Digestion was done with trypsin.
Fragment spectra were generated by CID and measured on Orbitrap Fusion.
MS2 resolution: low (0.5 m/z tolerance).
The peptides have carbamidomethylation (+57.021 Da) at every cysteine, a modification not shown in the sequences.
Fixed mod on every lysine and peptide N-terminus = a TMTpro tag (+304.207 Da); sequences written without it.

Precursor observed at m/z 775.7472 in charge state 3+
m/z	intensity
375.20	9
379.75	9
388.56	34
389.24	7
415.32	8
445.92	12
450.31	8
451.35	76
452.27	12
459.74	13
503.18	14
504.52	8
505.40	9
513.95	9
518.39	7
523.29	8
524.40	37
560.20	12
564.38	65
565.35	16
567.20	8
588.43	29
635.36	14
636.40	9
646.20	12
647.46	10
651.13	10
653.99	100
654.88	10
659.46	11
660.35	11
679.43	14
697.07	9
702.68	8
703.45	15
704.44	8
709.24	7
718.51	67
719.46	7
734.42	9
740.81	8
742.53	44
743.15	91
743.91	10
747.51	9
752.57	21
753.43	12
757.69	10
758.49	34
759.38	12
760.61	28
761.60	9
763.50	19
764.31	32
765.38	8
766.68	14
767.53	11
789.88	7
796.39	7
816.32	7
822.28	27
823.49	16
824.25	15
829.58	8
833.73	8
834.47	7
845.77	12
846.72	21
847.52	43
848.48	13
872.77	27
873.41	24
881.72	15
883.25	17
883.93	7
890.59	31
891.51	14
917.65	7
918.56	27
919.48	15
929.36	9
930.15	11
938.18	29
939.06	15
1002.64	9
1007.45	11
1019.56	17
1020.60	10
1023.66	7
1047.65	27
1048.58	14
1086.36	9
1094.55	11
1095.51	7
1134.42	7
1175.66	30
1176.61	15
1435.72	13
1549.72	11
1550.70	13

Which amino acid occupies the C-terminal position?
Lysine, symbol K.

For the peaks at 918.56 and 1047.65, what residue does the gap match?
The separation is 129.09, consistent with glutamate (E) at residue mass 129.04.

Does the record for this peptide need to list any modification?
No, there is none to report.

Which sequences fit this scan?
{"NVESIAEQMENPDLK": "99%"}

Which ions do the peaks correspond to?
b9²⁺ at 653.99; y1 at 451.35; b10²⁺ at 718.51; y2 at 564.38; b5 at 847.52; b7²⁺ at 524.40; y4-H2O at 758.49; y5 at 890.59; b8 at 1175.66; b8²⁺ at 588.43; b14²⁺ at 938.18; b6 at 918.56; b7 at 1047.65; y6 at 1019.56; y2 M+1 at 565.35; b6 M+1 at 919.48; b13²⁺ at 881.72; b8 M+1 at 1176.61; y3 at 679.43; y5 M+1 at 891.51; b7 M+1 at 1048.58; b5 M+1 at 848.48; b11 M+1 at 1550.70; b10 at 1435.72; y4-H2O M+1 at 759.38; y1 M+1 at 452.27; y5²⁺ at 445.92; b11 at 1549.72; b3 at 647.46; y6 M+1 at 1020.60; b4 at 734.42; b5-H2O at 829.58; b10-H2O²⁺ at 709.24; y4²⁺ at 389.24; b2 at 518.39; y11²⁺ at 796.39

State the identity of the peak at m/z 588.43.
That's b8²⁺ at m/z 588.43, in other words the first 8 residues (NVESIAEQ), charge 2+.

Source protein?
NAD-dependent protein deacetylase sirtuin-1 (SIRT1, Q96EB6), residues 587 to 601.